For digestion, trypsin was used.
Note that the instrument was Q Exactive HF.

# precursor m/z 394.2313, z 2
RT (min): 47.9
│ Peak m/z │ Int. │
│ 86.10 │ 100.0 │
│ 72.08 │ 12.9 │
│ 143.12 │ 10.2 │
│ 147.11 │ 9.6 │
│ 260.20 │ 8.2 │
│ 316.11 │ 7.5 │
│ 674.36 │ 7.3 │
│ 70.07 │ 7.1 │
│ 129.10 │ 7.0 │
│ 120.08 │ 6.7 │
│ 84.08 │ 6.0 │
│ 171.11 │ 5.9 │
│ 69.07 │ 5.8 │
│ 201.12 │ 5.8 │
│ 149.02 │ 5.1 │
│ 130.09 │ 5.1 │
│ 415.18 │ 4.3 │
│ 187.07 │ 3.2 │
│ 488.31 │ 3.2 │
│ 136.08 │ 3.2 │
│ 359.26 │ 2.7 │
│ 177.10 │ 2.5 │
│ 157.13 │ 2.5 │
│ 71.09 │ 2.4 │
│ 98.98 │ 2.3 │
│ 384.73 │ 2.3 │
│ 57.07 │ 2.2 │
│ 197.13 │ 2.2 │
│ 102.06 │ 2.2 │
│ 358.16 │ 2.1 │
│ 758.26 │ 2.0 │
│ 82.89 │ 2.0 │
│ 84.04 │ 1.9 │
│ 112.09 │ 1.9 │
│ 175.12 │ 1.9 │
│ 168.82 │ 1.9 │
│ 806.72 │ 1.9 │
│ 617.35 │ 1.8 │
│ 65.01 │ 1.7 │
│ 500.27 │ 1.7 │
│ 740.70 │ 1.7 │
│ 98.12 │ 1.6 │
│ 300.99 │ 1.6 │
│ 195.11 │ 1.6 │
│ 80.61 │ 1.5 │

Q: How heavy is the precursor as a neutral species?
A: (m/z − 1.00728) × 2 = 786.448 Da.

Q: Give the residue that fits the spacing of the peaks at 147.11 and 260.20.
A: The gap amounts to 113.09; the matching residue is leucine or isoleucine (L/I) at residue mass 113.08.

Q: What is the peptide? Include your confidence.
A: IGEEVLK
Certainty: 99%

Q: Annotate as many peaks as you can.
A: 72.08 Imm-V, 84.04 Imm-E-H2O, 84.08 Imm-K-NH3, 86.10 Imm-L/I, 102.06 Imm-E, 129.10 y1-H2O, 130.09 y1-NH3, 143.12 a2, 147.11 y1, 171.11 b2, 187.07 internal GE, 260.20 y2, 316.11 internal GEE, 359.26 y3, 415.18 internal GEEV, 488.31 y4, 617.35 y5, 674.36 y6